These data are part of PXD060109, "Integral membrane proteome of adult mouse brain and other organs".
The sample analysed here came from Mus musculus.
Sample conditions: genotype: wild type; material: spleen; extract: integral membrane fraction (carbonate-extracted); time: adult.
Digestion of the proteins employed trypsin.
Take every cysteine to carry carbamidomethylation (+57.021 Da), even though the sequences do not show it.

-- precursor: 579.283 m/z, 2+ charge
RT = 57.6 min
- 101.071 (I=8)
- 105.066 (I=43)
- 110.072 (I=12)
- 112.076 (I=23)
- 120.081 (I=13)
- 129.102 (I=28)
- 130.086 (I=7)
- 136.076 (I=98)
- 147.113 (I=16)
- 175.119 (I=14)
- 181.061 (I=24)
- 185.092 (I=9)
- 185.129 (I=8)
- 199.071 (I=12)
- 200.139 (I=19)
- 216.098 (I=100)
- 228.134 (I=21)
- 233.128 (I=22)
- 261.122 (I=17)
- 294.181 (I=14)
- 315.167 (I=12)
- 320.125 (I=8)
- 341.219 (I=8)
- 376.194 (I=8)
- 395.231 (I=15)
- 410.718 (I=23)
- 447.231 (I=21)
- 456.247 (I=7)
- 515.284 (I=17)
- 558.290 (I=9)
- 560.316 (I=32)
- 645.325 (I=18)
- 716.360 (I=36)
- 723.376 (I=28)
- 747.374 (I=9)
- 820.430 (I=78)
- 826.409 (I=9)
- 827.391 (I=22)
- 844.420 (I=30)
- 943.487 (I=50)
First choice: SSYPYIASNR (99%)
Modified residues: none; Calculated mass: 1156.5513 Da; Matched intensity: 33%; Backbone bonds with an ion: 6 of 9; Taxon: Mus musculus; Order not shown by the fragments: S1-Y3, S8-N9
Annotated peaks: 175.119 [y_1 +R]; 376.194 [y_3 +SN]; 447.231 [y_4 +A]; 560.316 [y_5 +I]; 723.376 [y_6 +Y]; 820.430 [y_7 +P]; 410.718 [y_7^2]; 320.125 [b_3-H2O]; 136.076 [Y immonium]
Another precursor seems to contribute: SQVQASYTFK (2+), giving 147.113 [y_1]; 216.098 [b_2]; 294.181 [y_2]; 315.167 [b_3]; 395.231 [y_3]; 558.290 [y_4]; 645.325 [y_5]; 716.360 [y_6]; 844.420 [y_7]; 943.487 [y_8]